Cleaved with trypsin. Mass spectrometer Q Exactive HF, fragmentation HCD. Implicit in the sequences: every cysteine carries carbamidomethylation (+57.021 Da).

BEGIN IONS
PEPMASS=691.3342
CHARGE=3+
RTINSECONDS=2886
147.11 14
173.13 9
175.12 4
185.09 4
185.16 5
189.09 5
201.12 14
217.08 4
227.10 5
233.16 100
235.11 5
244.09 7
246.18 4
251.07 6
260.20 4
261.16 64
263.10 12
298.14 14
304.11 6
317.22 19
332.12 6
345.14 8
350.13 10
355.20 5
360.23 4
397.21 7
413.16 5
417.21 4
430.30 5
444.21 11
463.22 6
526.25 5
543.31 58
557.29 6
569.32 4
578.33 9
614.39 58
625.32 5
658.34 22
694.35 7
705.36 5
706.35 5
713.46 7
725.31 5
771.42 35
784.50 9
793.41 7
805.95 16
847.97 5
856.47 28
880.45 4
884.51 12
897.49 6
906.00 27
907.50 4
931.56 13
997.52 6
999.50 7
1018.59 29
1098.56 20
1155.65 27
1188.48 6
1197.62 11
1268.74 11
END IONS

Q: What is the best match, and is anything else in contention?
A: FDSLFDYGNELLDPEAVK - 99%

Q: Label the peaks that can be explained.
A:
147.11  y1
235.11  a2
246.18  y2
263.10  b2
298.14  int(PEA)
317.22  y3
332.12  b3-H2O
350.13  b3
463.22  b4
543.31  y5
658.34  y6
725.31  b6
771.42  y7
884.51  y8
1188.48  b10
Looks chimeric with: FLVTGADVLHSFAVPSLGLK (3+), giving y2 260.20, b2 261.16, b3 360.23, y4 430.30, y6 614.39, y8 784.50, y9 931.56, y10 1018.59, y11 1155.65, y12 1268.74